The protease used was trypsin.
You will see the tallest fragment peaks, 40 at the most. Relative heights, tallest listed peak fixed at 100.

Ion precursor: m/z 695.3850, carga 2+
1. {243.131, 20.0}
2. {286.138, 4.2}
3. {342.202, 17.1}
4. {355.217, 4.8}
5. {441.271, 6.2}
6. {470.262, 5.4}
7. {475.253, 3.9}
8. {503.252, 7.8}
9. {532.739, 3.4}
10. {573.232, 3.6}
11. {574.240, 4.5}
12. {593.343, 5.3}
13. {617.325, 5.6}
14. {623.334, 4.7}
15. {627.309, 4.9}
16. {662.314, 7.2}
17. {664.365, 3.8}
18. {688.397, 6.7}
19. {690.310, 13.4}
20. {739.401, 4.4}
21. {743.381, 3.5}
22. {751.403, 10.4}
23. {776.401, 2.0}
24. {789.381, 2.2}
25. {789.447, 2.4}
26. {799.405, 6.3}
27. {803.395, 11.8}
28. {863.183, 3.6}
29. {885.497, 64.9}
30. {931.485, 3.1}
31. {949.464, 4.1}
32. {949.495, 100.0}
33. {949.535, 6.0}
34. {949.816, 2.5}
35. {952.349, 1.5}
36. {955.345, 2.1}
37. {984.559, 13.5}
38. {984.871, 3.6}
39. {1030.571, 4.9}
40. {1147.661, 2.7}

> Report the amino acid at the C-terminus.
Lysine, written K.

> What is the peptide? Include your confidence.
IEVVPTSASM[+15.9949]VLK - 0.99

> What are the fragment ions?
b2 (243.13); PTS internal (286.14); b3 (342.20); b4 (441.27); y9++ (475.25); y5 (593.34); y6 (664.37); y7 (751.40); y9-CH4SO (885.50); y9-H2O (931.49); y9 (949.50); y10-H2O (1030.57); y11 (1147.66)

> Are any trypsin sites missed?
The peptide contains none.

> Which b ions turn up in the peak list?
b2, b3 and b4.

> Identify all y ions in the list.
y5, y6, y7, y9 and y11.